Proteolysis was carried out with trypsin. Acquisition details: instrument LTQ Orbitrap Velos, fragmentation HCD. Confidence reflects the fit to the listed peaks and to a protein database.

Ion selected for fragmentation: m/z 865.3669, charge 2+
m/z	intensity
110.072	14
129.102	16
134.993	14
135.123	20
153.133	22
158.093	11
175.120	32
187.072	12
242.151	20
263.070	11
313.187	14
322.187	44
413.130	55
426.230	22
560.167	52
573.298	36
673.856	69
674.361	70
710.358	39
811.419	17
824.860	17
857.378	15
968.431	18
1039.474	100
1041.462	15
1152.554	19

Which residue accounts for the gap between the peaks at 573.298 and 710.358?
The separation is 137.060, consistent with histidine (H) at residue mass 137.059.

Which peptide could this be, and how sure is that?
EGEDM[+15.9949]IAEEHFGSEK[+6.0201] 0.99

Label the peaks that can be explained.
imm(H): 110.072
y1-H2O: 135.123
y1: 153.133
b2: 187.072
int(DM[+15.9949]): 263.070
b4-H2O: 413.130
y4: 426.230
b5-H2O: 560.167
y5: 573.298
y6: 710.358
y8: 968.431
y9: 1039.474
y10: 1152.554